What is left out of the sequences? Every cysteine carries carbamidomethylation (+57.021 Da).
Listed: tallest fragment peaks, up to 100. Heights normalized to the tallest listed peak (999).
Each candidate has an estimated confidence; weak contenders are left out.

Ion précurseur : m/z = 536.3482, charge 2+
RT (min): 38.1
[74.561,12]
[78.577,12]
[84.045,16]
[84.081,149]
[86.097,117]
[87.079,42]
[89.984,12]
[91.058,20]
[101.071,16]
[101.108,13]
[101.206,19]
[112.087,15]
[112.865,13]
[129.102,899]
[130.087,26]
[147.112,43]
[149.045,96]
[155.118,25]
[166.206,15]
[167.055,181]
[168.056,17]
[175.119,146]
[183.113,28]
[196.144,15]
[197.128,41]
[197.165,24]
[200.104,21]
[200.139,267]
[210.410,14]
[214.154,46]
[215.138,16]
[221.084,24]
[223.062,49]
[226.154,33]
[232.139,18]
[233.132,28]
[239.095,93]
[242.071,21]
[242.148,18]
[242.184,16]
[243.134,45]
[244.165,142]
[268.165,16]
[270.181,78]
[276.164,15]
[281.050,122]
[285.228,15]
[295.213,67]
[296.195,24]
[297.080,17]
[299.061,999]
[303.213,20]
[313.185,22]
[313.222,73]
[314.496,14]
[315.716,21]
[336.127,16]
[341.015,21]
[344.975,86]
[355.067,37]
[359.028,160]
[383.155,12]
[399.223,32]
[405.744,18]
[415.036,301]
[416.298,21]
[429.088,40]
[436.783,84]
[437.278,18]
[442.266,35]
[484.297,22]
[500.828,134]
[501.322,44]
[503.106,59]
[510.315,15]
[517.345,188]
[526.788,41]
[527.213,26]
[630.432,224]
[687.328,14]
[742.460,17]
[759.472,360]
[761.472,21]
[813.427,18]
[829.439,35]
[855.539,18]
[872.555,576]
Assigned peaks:
- 84.045: imm E-H2O
- 84.081: imm K-NH3
- 86.097: imm L/I
- 101.108: imm K
- 112.087: imm R-NH3
- 175.119: y1
- 183.113: b2-NH3
- 200.139: b2
- 285.228: a3
- 295.213: b3-H2O
- 296.195: b3-NH3
- 303.213: y2
- 313.222: b3
- 315.716: y5^2+
- 416.298: y3
- 436.783: y7^2+
- 442.266: b4
- 500.828: y8^2+
- 517.345: y4
- 630.432: y5
- 759.472: y6
- 872.555: y7
Candidate: AKLEITLKR
Confidence: near certain, 99%
PTMs: none | Formula: C48H90N14O13 | Calculated monoisotopic mass: 1070.6812 Da | Mass error: +0.6 ppm | Intensity explained: 37% | Backbone bonds with an ion: 8 of 8 | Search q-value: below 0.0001 | From protein: Large ribosomal subunit protein uL30 (rpmD, A0ABM5M3N3) | Location: 2-10

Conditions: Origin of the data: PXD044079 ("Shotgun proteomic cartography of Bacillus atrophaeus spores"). Sample source (organism): Bacillus atrophaeus ATCC 9372. Peptides were produced with trypsin as the protease. Tandem mass spectra were obtained on Q Exactive HF.